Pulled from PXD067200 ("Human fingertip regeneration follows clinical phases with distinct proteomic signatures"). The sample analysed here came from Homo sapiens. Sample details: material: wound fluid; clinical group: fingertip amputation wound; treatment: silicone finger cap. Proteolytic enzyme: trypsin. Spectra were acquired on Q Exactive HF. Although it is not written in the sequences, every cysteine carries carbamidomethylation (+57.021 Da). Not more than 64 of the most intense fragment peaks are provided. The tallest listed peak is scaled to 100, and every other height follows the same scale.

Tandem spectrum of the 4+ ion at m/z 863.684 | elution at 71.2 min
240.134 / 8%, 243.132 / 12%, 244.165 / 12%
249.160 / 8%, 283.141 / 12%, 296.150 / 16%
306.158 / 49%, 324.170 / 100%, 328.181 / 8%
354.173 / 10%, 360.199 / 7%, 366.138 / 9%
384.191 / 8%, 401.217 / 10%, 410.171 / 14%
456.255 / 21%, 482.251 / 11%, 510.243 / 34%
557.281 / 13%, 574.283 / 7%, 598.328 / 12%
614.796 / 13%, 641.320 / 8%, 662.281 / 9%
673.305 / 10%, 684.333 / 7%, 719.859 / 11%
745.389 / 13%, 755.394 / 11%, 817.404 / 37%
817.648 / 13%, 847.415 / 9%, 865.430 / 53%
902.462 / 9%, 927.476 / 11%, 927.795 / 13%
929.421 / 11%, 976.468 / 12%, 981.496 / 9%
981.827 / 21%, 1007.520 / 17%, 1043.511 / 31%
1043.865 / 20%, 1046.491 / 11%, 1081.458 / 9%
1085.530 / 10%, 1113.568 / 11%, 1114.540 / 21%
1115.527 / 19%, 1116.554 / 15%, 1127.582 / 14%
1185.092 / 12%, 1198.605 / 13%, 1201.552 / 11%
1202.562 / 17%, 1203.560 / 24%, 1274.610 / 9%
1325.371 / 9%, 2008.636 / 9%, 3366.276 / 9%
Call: SVHWYQQK(fo)PGQAPVLVVYDDSDRPSGIPER - 35%; another sequence or form - 65%
Measured neutral mass: 3450.707 Da
Peak identities:
mz,ion
283.141,internal-PGQ
306.158,b3-H2O+
324.170,b3+
384.191,y3-NH3+
401.217,y3+
456.255,y8++
482.251,a4+
510.243,b4+
557.281,y10++
614.796,y11++
641.320,y6-NH3+
673.305,b5+
684.333,b11++
719.859,b12++
755.394,y7+
865.430,b15-H2O++
929.421,b7+
981.496,y26+++
981.827,y26+++ 13C
1007.520,y18++
1043.511,y27+++
1085.530,b8+
1113.568,y10+